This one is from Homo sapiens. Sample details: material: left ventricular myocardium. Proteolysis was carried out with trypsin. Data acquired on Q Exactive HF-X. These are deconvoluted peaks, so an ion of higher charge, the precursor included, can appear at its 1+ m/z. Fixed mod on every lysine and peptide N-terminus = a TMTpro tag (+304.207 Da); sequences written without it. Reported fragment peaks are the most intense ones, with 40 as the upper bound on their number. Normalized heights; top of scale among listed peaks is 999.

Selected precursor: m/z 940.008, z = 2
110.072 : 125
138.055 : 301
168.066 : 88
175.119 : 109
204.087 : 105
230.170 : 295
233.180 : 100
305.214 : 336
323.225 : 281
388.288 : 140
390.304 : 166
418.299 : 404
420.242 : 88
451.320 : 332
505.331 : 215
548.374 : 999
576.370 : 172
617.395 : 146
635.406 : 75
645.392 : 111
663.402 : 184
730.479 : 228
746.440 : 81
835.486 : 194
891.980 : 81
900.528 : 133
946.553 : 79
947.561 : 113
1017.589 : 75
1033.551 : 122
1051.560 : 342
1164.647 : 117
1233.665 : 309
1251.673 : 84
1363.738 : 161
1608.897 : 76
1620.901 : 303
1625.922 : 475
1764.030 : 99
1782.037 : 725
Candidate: LSASTASELS(+79.97)PK
Confidence: confident
Intensity explained: 57%
Backbone bonds with an ion: 9 of 11
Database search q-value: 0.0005
Protein's organism: Homo sapiens
Precursor neutral mass: 1878.001 Da
Residues the ladder does not order: T5-A6, S7-E8
Ions assigned: 548.374 = y2, 418.299 = b1, 1051.560 = b8, 305.214 = tag ion, 451.320 = y1, 1233.665 = b10-H3PO4, 730.479 = y4-H3PO4, 505.331 = b2, 835.486 = b6, 663.402 = b4, 576.370 = b3, 390.304 = a1, 1363.738 = y11-H3PO4, 617.395 = y3-H3PO4, 1033.551 = b8-H2O, 1164.647 = b9, 645.392 = b4-H2O, 746.440 = b5-H2O, 946.553 = y6-H3PO4, 1017.589 = y7-H3PO4, 635.406 = a4